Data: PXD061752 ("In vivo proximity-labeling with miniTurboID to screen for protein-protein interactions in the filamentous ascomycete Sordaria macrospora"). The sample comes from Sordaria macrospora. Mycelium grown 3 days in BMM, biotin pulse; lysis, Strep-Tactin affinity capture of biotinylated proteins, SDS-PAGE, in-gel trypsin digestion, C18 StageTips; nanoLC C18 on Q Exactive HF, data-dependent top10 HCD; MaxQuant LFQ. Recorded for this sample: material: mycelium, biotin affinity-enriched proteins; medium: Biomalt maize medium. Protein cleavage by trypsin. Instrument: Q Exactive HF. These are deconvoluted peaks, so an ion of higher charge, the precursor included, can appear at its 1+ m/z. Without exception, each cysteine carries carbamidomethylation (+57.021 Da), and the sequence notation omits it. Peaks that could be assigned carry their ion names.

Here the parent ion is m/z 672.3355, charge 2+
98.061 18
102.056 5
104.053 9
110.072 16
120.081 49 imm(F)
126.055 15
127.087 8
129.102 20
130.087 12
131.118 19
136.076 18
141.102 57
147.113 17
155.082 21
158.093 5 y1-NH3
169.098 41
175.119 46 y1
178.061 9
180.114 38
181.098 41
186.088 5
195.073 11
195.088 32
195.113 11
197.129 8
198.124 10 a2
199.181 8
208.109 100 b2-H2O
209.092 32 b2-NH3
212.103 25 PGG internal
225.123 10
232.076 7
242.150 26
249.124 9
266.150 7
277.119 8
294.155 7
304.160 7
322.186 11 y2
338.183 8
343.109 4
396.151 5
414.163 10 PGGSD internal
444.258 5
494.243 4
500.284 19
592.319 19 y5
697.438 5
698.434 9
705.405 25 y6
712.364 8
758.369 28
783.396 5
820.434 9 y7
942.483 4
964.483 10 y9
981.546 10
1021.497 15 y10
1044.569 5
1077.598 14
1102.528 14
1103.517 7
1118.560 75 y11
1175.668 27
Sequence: QPPGGSDLGNVFR
Reliability: almost certain
Could also be: n/a
Error: -4.8 ppm
Intensity explained: 39%
Cleavages seen: 8 of 12
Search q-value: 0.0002
From protein: Peptide transporter PTR2 (SMACR_07567, A0A8S8ZVS7)
Protein positions: 299-311
Measured neutral mass: 1342.656 Da